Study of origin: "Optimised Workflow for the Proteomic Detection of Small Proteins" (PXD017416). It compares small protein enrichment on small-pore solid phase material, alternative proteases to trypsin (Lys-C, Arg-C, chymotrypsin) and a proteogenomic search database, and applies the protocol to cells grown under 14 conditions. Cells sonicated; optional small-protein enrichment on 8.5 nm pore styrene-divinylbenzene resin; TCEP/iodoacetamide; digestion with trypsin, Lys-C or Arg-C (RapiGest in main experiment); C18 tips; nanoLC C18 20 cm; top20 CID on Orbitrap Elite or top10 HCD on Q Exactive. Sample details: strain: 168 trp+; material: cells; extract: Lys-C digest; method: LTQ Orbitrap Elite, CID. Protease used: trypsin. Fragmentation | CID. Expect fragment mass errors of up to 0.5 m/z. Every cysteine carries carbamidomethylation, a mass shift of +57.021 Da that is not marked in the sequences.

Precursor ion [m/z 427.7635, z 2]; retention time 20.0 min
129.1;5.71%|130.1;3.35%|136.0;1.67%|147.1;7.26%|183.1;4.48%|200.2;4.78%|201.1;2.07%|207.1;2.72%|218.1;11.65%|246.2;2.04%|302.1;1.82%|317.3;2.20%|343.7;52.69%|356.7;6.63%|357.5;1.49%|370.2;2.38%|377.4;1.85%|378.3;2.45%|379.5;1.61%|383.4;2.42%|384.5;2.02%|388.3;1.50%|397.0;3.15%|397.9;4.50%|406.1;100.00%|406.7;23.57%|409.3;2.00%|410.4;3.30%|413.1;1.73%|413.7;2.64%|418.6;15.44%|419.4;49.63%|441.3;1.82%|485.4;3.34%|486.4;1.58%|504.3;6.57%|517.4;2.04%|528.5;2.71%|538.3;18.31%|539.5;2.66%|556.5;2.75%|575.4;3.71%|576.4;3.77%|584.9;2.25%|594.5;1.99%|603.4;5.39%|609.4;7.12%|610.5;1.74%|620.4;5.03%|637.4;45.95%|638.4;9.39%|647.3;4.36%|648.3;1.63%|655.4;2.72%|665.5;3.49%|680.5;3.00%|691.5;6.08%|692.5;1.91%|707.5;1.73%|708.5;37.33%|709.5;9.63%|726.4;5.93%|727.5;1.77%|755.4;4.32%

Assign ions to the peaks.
{"129.1": "y1-H2O", "147.1": "y1", "218.1": "y2", "317.3": "y3", "370.2": "b3", "418.6": "p-H2O²⁺", "485.4": "y5", "538.3": "b5", "539.5": "b5 13C", "609.4": "a6", "620.4": "b6-NH3", "637.4": "b6", "655.4": "y7", "691.5": "b7-NH3", "692.5": "b7-NH3 13C", "708.5": "b7", "709.5": "b7 13C"}

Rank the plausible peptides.
  (carb)-RVAPAVAK, highly likely

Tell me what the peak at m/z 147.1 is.
The identity of the m/z 147.1 peak is y1: the last residue (K), charge 1+.